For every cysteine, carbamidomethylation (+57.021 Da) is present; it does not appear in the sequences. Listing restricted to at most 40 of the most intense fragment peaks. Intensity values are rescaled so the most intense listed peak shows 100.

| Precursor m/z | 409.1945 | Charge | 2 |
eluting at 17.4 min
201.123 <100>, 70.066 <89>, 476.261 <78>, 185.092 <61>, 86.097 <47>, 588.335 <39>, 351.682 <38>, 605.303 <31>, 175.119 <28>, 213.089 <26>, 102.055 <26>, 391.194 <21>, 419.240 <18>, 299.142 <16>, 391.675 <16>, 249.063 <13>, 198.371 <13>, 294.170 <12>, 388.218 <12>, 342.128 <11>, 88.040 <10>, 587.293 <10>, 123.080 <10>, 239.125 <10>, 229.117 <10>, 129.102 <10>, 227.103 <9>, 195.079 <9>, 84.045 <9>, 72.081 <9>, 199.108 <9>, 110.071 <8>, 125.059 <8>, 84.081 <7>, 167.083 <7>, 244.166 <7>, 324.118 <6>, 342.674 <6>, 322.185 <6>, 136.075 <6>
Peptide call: DPEGPFR (confidence 99%)
Chemical formula: C36H52N10O12
Calculated mass: 816.3766 Da
Matched intensity: 55%
Bonds covered: 6 of 6
Protein: Mucin-2 (Fcgbp, E9Q9C6)
Residues: 654-660
Measured neutral mass: 816.374 Da
What each peak is: imm. P 70.066, imm. E-H2O 84.045, a1+ 88.040, imm. E 102.055, y1+ 175.119, a2+ 185.092, int. PE-CO 199.108, b2+ 213.089, int. PE 227.103, y2+ 322.185, b3-H2O+ 324.118, b3+ 342.128, y6-H2O++ 342.674, y6++ 351.682, y3+ 419.240, y4+ 476.261, y5-H2O+ 587.293, y5+ 605.303

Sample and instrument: The biological material was derived from Mus musculus. Colonic mucus scraped, reduced, separated by composite agarose-PAGE, Alcian Blue stained; MUC2 bands excised, reduced/alkylated, in-gel digested with trypsin then AspN, C18 stage-tip desalted; LC-MS/MS on Q Exactive HF. Sample conditions: strain: C57BL/6N; material: colonic mucus, MUC2 gel band; genotype: wild type. Proteins were cut into peptides with trypsin. Run on Q Exactive HF, fragmented with HCD.